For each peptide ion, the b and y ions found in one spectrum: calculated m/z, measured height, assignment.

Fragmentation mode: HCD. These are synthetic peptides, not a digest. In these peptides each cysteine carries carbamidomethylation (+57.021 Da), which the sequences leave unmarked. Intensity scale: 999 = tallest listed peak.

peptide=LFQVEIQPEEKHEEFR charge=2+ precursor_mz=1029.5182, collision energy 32
175.119 45 y1
261.160 110 b2
322.187 122 y2
389.218 425 b3
451.230 40 y3
488.287 112 b4
580.273 70 y4
600.786 65 y9++
617.329 208 b5
717.331 135 y5
721.357 30 y11++
730.413 79 b6
785.878 62 y12++
835.413 75 y13++
845.426 84 y6
858.472 36 b7
899.442 84 y14++
972.976 31 y15++
974.469 60 y7
1103.512 36 y8
1200.564 999 y9
1328.623 353 y10
1441.707 228 y11
1570.750 240 y12
1607.806 13 b13
1669.818 96 y13

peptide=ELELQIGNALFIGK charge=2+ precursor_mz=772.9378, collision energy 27
147.113 33 y1
204.134 362 y2
243.134 291 b2
317.218 205 y3
372.177 406 b3
464.287 261 y4
485.261 128 b4
530.811 32 y10++
577.371 84 y5
587.353 42 y11++
613.319 195 b5
648.408 70 y6
651.874 16 y12++
726.403 122 b6
762.451 106 y7
783.425 18 b7
819.472 999 y8
897.468 6 b8
932.556 709 y9
968.505 44 b9
1060.615 420 y10
1081.589 32 b10
1173.699 261 y11
1228.657 40 b11
1302.742 113 y12
1341.741 36 b12

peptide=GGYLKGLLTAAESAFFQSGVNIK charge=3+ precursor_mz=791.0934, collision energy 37
147.113 462 y1
260.197 249 y2
278.114 354 b3
374.240 832 y3
391.198 244 b4
473.308 139 y4
487.787 201 b10++
519.293 93 b5
523.306 133 b11++
530.330 411 y5
576.314 142 b6
587.827 91 b12++
617.362 999 y6
689.398 389 b7
745.420 494 y7
802.482 366 b8
892.489 992 y8
903.530 399 b9
974.567 552 b10
1039.557 622 y9
1045.604 351 b11
1110.594 205 y10
1197.626 121 y11
1326.669 71 y12

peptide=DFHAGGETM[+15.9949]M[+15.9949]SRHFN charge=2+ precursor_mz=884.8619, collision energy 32
400.162 999 b3
417.188 63 y3
471.199 382 b4
528.220 103 b5
528.224 103 y8++
660.321 57 y5
676.772 37 b12++
714.284 100 b7
745.301 60 b13++
753.814 142 y13++
818.835 61 b14++
827.348 107 y14++
1298.525 122 y11

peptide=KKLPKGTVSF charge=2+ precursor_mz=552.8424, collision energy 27
166.086 197 y1
253.118 510 y2
257.197 273 b2
352.187 31 y3
370.281 530 b3
377.253 20 b7++
426.787 293 b8++
467.334 22 b4
470.303 516 b9++
488.795 221 y9++
510.256 29 y5
595.429 70 b5
638.351 58 y6
652.450 26 b6
735.404 999 y7
753.498 68 b7
848.488 843 y8
852.567 356 b8
939.599 90 b9
976.583 473 y9

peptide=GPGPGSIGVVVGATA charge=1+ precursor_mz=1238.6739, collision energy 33
155.081 347 b2
309.156 865 b4
366.177 930 b5
453.209 481 b6
566.293 579 b7
623.315 395 b8
722.383 999 b9
821.452 891 b10
920.520 610 b11

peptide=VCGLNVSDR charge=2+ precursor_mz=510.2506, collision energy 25
175.119 31 y1
260.106 445 b2
290.146 18 y2
317.128 103 b3
352.190 2 y6++
377.178 156 y3
380.701 4 y7++
430.212 53 b4
460.716 634 y8++
476.246 79 y4
544.255 36 b5
590.289 253 y5
643.323 26 b6
703.373 73 y6
730.355 3 b7
760.395 999 y7
845.382 4 b8
920.425 150 y8